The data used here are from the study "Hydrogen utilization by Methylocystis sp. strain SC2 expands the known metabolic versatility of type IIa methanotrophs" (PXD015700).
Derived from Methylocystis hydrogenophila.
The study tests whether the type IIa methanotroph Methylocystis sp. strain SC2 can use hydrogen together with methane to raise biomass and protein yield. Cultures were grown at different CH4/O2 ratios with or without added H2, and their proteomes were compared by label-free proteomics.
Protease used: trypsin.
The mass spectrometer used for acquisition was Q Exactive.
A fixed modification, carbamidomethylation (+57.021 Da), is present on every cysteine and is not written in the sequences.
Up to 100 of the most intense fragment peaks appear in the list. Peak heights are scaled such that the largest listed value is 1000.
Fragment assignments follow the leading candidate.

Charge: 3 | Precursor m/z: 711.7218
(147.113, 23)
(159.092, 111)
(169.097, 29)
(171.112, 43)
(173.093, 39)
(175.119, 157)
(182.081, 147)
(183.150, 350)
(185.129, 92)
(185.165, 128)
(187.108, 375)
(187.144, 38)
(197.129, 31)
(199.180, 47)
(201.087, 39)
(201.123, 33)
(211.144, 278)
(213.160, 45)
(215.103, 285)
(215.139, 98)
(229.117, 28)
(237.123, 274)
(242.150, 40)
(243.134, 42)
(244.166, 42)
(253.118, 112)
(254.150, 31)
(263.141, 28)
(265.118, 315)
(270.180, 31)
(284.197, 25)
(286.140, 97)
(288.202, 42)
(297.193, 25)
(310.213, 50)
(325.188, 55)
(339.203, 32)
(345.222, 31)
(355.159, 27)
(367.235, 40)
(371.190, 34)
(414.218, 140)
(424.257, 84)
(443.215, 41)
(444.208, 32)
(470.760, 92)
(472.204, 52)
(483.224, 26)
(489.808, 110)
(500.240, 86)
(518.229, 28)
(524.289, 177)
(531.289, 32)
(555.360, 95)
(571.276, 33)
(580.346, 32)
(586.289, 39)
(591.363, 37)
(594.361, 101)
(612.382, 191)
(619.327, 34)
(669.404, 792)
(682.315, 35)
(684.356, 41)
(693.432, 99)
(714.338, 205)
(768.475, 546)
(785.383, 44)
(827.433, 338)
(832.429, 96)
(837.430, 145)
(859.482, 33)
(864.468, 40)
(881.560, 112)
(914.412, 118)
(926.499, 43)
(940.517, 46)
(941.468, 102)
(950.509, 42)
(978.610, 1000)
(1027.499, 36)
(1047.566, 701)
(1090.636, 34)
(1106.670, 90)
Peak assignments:
175.119 → y1 +R
345.222 → y3 +VA
555.360 → y5 +PL
612.382 → y6 +G
669.404 → y7 +G
768.475 → y8 +V
881.560 → y9 +L
978.610 → y10 +P
489.808 → y10++
1106.670 → y11 +Q
215.103 → b2 +DV
286.140 → b3 +A
472.204 → b5 +DA
714.338 → b7 +LE
914.412 → b9 +AE
1027.499 → b10 +L
187.108 → a2
444.208 → a5
171.112 → int VA
173.093 → int EA-CO
183.150 → int PL-CO
185.129 → int AL
185.165 → int LV-CO
201.087 → int EA
211.144 → int PL
213.160 → int LV
215.139 → int LE-CO
242.150 → int LQ
243.134 → int LE
270.180 → int LVG
284.197 → int LVA
310.213 → int PLV
325.188 → int GGPL
339.203 → int LQP
367.235 → int PLVG
371.190 → int ELQ
424.257 → int PLVGG
443.215 → int LEAE
Hits:
- DVADALEAELQPLVGGPLVAR [near certain]
Precursor mass error: -1.9 ppm | Bonds covered: 14 of 20 | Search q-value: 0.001 | Order not fixed by the main ion series: D1-V2, D4-A5, L6-E7, A8-E9, P17-L18, V19-A20